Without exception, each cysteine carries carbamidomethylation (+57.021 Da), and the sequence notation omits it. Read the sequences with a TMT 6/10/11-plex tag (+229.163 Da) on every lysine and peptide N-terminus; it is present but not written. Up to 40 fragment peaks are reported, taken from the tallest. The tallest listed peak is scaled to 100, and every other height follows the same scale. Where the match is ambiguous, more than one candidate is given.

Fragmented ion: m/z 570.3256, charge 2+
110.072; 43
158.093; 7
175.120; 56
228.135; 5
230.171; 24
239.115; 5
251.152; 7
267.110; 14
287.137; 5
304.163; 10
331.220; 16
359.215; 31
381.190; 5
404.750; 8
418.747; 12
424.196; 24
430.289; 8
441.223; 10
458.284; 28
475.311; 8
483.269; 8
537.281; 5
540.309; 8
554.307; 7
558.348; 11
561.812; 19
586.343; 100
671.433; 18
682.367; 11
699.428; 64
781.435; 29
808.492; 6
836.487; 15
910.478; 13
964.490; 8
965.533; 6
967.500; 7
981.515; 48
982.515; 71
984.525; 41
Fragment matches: 175.12 = y1+ +R, 304.16 = y2+ +E, 441.22 = y3+ +H, 554.31 = y4+ +I, 682.37 = y5+ +Q, 781.44 = y6+ +V, 359.22 = b1+ +E, 458.28 = b2+ +V, 586.34 = b3+ +Q, 699.43 = b4+ +I, 836.49 = b5+ +H, 418.75 = b5++, 965.53 = b6+ +E, 483.27 = b6++, 158.09 = y1-NH3+, 287.14 = y2-NH3+, 424.20 = y3-NH3+, 537.28 = y4-NH3+, 331.22 = a1+, 430.29 = a2+, 558.35 = a3+, 671.43 = a4+, 808.49 = a5+, 561.81 = prec-NH3++, 228.14 = int VQ, 239.12 = int HE-CO, 251.15 = int IH, 267.11 = int HE, 110.07 = imm(H), 230.17 = whole tag
Top hit: EVQIHER (confident)
Mods: only the fixed ones | Chemical formula: C46[13C]4H83N14[15N]O15 | Matched intensity: 73% | Cleavages seen: 6 of 6 | Protein match: Uracil-xanthine permease (Dhaf_3856, B8FS84) | Position in protein: 4-10 | Measured neutral mass: 1138.637 Da | Residues whose order the peaks leave open: none

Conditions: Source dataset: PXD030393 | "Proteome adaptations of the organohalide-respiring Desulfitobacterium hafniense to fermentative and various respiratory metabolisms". Source organism: Desulfitobacterium hafniense DCB-2. Recorded for this sample: strain: DCB-2; material: cells; extract: OFF-Gel peptide fraction; fraction: 05. Proteolytic enzyme: trypsin. Instrument: Orbitrap Fusion Lumos, HCD.